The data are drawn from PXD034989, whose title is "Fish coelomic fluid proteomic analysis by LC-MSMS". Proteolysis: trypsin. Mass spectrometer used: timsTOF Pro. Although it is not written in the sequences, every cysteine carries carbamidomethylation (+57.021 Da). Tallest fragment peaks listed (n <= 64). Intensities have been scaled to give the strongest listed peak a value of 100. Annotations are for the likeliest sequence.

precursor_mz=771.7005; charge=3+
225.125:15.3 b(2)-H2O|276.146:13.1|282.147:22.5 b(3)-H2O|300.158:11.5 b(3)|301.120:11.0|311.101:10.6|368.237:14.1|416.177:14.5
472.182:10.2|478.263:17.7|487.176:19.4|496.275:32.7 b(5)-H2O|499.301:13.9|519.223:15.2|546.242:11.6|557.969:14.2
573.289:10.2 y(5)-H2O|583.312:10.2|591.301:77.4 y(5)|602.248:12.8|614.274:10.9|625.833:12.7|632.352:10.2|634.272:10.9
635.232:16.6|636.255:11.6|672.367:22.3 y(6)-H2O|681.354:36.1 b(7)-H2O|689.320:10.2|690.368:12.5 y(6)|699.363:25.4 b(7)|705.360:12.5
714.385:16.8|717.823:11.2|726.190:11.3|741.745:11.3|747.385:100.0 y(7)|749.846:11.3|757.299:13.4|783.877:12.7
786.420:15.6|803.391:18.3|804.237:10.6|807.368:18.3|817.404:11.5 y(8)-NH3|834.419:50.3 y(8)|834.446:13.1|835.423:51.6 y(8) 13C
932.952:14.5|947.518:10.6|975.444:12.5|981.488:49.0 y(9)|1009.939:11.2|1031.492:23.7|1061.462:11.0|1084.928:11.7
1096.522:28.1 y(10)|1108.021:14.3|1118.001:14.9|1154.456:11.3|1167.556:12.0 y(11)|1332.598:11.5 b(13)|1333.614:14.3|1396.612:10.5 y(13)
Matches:
#1 ELGITNAFADNADFSGVSDEIK (good)
Elemental formula: C100H153N25O38; Calculated monoisotopic mass: 2312.0808 Da; Error: -0.5 ppm; Bond coverage: 10 of 21; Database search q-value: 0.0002; Residues the ladder does not order: E1-G3, I4-A7, F8-A9, D10-N11, S18-K22